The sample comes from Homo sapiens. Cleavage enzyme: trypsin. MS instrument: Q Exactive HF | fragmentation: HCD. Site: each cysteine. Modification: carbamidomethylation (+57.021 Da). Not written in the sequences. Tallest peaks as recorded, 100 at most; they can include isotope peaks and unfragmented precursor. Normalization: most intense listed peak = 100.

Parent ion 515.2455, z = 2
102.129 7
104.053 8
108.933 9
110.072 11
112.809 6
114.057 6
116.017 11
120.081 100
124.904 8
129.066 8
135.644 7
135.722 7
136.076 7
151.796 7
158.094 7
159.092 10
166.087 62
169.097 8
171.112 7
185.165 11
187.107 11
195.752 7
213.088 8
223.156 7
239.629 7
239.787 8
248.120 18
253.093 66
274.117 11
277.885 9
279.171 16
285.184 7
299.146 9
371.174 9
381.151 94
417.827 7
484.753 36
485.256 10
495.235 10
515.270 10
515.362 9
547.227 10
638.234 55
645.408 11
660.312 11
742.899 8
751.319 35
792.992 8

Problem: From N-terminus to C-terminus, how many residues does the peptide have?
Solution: Number of residues: 8.

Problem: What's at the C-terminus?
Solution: Phenylalanine, F.

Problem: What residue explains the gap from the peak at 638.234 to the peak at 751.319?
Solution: Here the gap is 113.085, a match for leucine or isoleucine (L/I) with its residue mass of 113.084.

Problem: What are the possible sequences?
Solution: DHQPCIIF (0.98)

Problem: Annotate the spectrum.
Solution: immonium H = 110.072 | immonium F = 120.081 | y1 = 166.087 | b2 = 253.093 | y2 = 279.171 | internal PCI = 371.174 | b3 = 381.151 | b5 = 638.234 | b6 = 751.319

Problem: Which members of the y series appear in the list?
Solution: y1 and y2.